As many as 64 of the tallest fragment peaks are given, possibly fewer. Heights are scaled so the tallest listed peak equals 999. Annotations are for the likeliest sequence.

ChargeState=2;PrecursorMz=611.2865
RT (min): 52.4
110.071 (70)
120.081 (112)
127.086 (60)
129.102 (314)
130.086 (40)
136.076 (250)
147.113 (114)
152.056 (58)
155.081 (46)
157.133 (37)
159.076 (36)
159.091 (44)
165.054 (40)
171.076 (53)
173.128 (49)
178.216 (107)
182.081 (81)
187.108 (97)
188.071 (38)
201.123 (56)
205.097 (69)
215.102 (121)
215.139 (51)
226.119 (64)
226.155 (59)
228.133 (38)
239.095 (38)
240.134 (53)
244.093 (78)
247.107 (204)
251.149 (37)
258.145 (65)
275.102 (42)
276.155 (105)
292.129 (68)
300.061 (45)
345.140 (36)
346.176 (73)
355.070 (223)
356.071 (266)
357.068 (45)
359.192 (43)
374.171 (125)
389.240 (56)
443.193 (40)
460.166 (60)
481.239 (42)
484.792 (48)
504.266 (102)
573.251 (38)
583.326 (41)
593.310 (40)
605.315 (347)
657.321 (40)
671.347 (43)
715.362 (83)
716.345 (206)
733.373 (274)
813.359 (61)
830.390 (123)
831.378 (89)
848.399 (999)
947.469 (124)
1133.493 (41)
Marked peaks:
848.40	y7+
605.32	y5+
129.10	y1-H2O+
733.37	y6+
136.08	imm(Y)
716.35	y6-NH3+
247.11	a2+
374.17	b3+
947.47	y8+
830.39	y7-H2O+
215.10	int. VD
147.11	y1+
276.16	y2+
504.27	y4+
187.11	int. VD-CO
831.38	y7-NH3+
715.36	y6-H2O+
244.09	int. DQ
346.18	a3+
258.15	y2-H2O+
460.17	int. DQTD
389.24	y3+
275.10	b2+
130.09	y1-NH3+
345.14	int. DQT
Likeliest peptide: (-17.03)-QYVDQTDLEK - 0.99
Mods: cyclisation to pyroglutamate on the N-terminus
Precursor mass error: +1.9 ppm
Intensity explained: 63%
Order not shown by the fragments: Q1-Y2

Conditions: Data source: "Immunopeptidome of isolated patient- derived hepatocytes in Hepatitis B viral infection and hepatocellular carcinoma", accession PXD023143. Organism(s): Homo sapiens. Recorded for this sample: extract: HLA-I bound peptides (immunoprecipitation). No protease digestion was performed before the peptides were measured. Data were collected with HCD fragmentation on Orbitrap Fusion Lumos.